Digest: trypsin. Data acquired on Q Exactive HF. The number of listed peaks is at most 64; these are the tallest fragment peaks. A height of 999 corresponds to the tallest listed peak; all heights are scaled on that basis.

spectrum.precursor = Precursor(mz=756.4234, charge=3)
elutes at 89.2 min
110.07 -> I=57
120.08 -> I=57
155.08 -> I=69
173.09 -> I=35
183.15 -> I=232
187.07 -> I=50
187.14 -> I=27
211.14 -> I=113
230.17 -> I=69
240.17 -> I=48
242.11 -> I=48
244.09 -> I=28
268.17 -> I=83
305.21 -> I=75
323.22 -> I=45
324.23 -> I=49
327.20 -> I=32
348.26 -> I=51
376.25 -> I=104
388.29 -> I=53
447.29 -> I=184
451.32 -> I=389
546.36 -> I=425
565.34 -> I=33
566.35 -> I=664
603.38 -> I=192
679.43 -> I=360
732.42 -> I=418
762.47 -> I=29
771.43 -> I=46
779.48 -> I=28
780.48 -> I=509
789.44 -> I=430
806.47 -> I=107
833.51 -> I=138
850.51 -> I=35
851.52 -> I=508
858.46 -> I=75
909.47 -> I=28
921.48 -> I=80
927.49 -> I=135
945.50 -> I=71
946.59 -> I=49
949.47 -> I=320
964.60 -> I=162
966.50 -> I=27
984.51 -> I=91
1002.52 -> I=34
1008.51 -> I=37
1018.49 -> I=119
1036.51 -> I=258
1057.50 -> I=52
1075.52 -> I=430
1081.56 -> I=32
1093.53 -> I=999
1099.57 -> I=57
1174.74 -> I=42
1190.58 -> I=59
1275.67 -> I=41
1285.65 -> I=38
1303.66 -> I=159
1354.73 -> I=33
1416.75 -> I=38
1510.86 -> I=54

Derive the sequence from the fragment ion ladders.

The uncharged mass of the precursor at m/z 756.4234 (3+) is 2266.248 Da.

Here is the y series, read from the C-terminus and starting from water plus a proton (19.018):
y1 451.32: +432.30 = K(+304.21)
y2 566.35: +115.03 = D
y3 679.43: +113.08 = L/I
y4 780.48: +101.05 = T
y5 851.52: +71.04 = A
y6 964.60: +113.08 = L/I
y8 1174.74: +210.14 = a gap that may be L/I + P (this step gives no order)
The whole peptide (MH+) lies 1092.52 above the last y ion, matching a gap, left open

b series, read from the N-terminus, beginning at a proton (1.007):
b1 376.25: +375.24 = A with the terminal +304.21
b2 447.29: +71.04 = A
b3 546.36: +99.07 = V
b4 603.38: +57.02 = G
b5 732.42: +129.04 = E
b6 789.44: +57.02 = G
b7 949.47: +160.03 = C(+57.02)
b8 1036.51: +87.04 = S
b9 1093.53: +57.02 = G
b10 1190.58: +97.05 = P
b11 1303.66: +113.08 = L/I
b12 1416.75: +113.09 = L/I

Matched peptide: [+304.2071]-AAVGEGC[+57.0215]SGPLLATLDK[+304.2071]. Calculated mass: 2266.249 Da. Telling L from I takes more than these masses.

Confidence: 99%
Fragment annotation: 155.08 GP internal, 173.09 AT internal, 183.15 PL-CO internal, 187.07 GE internal, 211.14 PL internal, 242.11 SGP internal, 244.09 GEG internal, 268.17 GPL internal, 305.21 tag ion, 324.23 PLL internal, 348.26 a1, 376.25 b1, 447.29 b2, 451.32 y1, 546.36 b3, 566.35 y2, 603.38 b4, 679.43 y3, 732.42 b5, 762.47 y4-H2O, 771.43 b6-H2O, 780.48 y4, 789.44 b6, 833.51 y5-H2O, 851.52 y5, 921.48 a7, 946.59 y6-H2O, 949.47 b7, 964.60 y6, 1008.51 a8, 1018.49 b8-H2O, 1036.51 b8, 1075.52 b9-H2O, 1093.53 b9, 1174.74 y8, 1190.58 b10, 1275.67 a11, 1285.65 b11-H2O, 1303.66 b11, 1416.75 b12